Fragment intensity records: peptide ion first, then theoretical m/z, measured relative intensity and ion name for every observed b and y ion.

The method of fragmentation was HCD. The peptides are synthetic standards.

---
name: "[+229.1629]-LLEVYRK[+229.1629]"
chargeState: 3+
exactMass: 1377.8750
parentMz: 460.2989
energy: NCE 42
peaks:
  585.38: 100  # b3
  376.28: 61  # y1
  343.25: 59  # b1
  456.34: 58  # b2
  397.76: 23  # y4^2
  684.45: 23  # b4
  518.82: 14  # y6^2
  847.51: 6  # b5
  462.28: 4  # y5^2
  502.31: 4  # b6^2
  266.69: 3  # y2^2
  348.22: 3  # y3^2
  923.55: 3  # y5
  1036.64: 3  # y6
  695.44: 2  # y3
  794.51: 2  # y4
  532.38: 1  # y2

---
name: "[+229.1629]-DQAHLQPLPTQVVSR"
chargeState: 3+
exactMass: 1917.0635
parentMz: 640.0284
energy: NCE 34
peaks:
  341.18: 100  # b4^2
  461.75: 80  # b6^2
  996.58: 65  # y9
  786.45: 62  # y7
  544.29: 40  # b3
  397.72: 37  # b5^2
  681.35: 31  # b4
  787.44: 21  # y14^2
  393.73: 13  # y7^2
  794.44: 13  # b5
  922.49: 9  # b6
  510.28: 8  # b7^2
  473.26: 6  # b2
  566.82: 6  # b8^2
  899.53: 6  # y8
  1124.64: 6  # y10
  689.39: 5  # y6
  345.20: 4  # b1
  588.35: 4  # y5
  175.12: 3  # y1
  460.29: 3  # y4
  262.15: 2  # y2
  361.22: 2  # y3
  498.80: 2  # y9^2
  1237.73: 2  # y11
  450.27: 1  # y8^2
  729.90: 1  # b11^2

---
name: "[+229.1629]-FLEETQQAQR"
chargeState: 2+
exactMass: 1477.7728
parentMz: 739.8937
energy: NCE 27
peaks:
  731.38: 100  # y6
  377.24: 51  # b1
  175.12: 37  # y1
  748.41: 36  # b4
  1102.55: 30  # y9
  619.37: 29  # b3
  490.32: 26  # b2
  860.42: 21  # y7
  989.46: 21  # y8
  977.51: 14  # b6
  1304.67: 13  # b9
  849.46: 12  # b5
  1176.61: 12  # b8
  1105.57: 11  # b7
  374.21: 7  # y3
  630.33: 6  # y5
  303.18: 4  # y2
  502.27: 4  # y4

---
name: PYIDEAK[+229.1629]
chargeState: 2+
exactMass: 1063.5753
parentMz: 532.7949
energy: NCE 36
peaks:
  691.38: 100  # y4
  804.47: 91  # y5
  261.12: 71  # b2
  376.28: 45  # y1
  576.36: 41  # y3
  447.31: 36  # y2
  967.53: 28  # y6
  489.23: 10  # b4
  374.21: 7  # b3
  484.27: 2  # y6^2
  618.28: 2  # b5

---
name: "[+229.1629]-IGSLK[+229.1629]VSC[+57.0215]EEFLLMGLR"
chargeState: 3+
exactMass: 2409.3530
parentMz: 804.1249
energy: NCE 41
peaks:
  175.12: 100  # y1
  781.44: 70  # b10^2
  343.25: 52  # b1
  487.31: 48  # b3
  479.33: 41  # b5^2
  716.92: 37  # b9^2
  849.50: 32  # y7
  600.39: 29  # b4
  400.28: 28  # b2
  1354.65: 26  # y11
  854.97: 25  # b11^2
  978.54: 25  # y8
  345.22: 20  # y3
  589.35: 20  # y5
  528.86: 17  # b6^2
  476.26: 16  # y4
  652.39: 16  # b8^2
  702.43: 14  # y6
  1453.72: 14  # y12
  1267.62: 10  # y10
  288.20: 9  # y2
  1107.59: 9  # y9
  911.51: 7  # b12^2
  957.65: 5  # b5
  1034.56: 5  # y16^2
  1033.58: 3  # b14^2
  1056.72: 3  # b6
  1118.63: 3  # b16^2
  905.99: 2  # y13^2

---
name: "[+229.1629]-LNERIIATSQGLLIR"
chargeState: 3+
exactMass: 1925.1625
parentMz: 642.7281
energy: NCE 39
peaks:
  706.91: 100  # b11^2
  175.12: 95  # y1
  371.72: 59  # b4^2
  763.45: 51  # b12^2
  887.53: 32  # y8
  958.57: 32  # y9
  343.25: 22  # b1
  786.48: 22  # y7
  457.30: 20  # b2
  571.39: 20  # y5
  586.34: 20  # b3
  678.40: 20  # b10^2
  819.99: 20  # b13^2
  670.92: 17  # y12^2
  1071.65: 15  # y10
  614.37: 12  # b9^2
  876.53: 12  # b14^2
  1184.74: 12  # y11
  288.20: 10  # y2
  401.29: 10  # y3
  570.85: 10  # b8^2
  699.45: 10  # y6
  428.27: 7  # b5^2
  484.81: 7  # b6^2
  520.33: 7  # b7^2
  792.47: 7  # y14^2
  514.37: 2  # y4
  735.44: 2  # y13^2
  1412.81: 2  # b11

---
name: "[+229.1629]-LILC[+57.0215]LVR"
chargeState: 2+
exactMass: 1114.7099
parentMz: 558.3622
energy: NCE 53
peaks:
  456.34: 100  # b2
  343.25: 88  # b1
  175.12: 66  # y1
  569.42: 48  # b3
  729.45: 11  # b4
  274.19: 9  # y2
  387.27: 5  # y3
  660.39: 3  # y5
  773.47: 3  # y6
  547.30: 2  # y4

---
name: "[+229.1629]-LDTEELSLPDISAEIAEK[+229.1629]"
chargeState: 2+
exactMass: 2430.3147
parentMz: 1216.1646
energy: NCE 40
peaks:
  817.41: 100  # b5
  458.28: 81  # b2
  1017.53: 71  # b7
  376.28: 60  # y1
  930.50: 56  # b6
  576.36: 50  # y3
  688.37: 50  # b4
  1301.71: 40  # y10
  343.25: 32  # b1
  505.32: 31  # y2
  689.44: 24  # y4
  1089.64: 22  # y8
  1130.61: 22  # b8
  559.33: 19  # b3
  976.55: 19  # y7
  1342.69: 11  # b10
  889.52: 10  # y6
  987.53: 6  # y16^2
  1414.80: 6  # y11
  1501.83: 5  # y12
  1204.66: 4  # y9
  1614.92: 3  # y13
  1455.78: 2  # b11

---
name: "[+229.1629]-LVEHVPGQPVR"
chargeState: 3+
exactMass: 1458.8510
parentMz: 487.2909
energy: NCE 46
peaks:
  571.37: 100  # b3
  343.25: 54  # b1
  442.32: 54  # b2
  653.37: 44  # y6
  175.12: 22  # y1
  556.32: 18  # y5
  371.24: 15  # y3
  354.72: 11  # b4^2
  708.42: 7  # b4
  499.30: 3  # y4
  481.29: 2  # b7^2
  752.44: 2  # y7
  274.19: 1  # y2
  327.19: 1  # y6^2

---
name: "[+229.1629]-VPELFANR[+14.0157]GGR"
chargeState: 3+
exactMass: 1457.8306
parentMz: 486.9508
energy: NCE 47
peaks:
  329.24: 100  # b1
  555.33: 49  # b3
  289.16: 24  # y3
  175.12: 23  # y1
  565.81: 19  # y10^2
  452.76: 11  # y8^2
  668.42: 10  # b4
  517.28: 7  # y9^2
  232.14: 5  # y2
  396.22: 4  # y7^2
  426.29: 4  # b2
  322.68: 3  # y6^2
  287.16: 1  # y5^2
  644.36: 1  # y6
  791.43: 1  # y7
  815.49: 1  # b5
  1130.61: 1  # y10

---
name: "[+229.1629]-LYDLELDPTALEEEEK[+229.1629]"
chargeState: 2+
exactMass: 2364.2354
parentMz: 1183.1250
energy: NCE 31
peaks:
  1274.67: 100  # y9
  1091.58: 94  # b7
  621.34: 42  # b3
  863.47: 21  # b5
  1744.91: 20  # y13
  1389.69: 19  # y10
  376.28: 16  # y1
  1502.78: 15  # y11
  976.56: 14  # b6
  734.43: 13  # b4
  763.40: 13  # y4
  343.25: 12  # b1
  892.45: 12  # y5
  505.32: 6  # y2
  634.36: 5  # y3
  1005.53: 5  # y6
  1602.85: 5  # b12
  1631.82: 5  # y12
  506.32: 4  # b2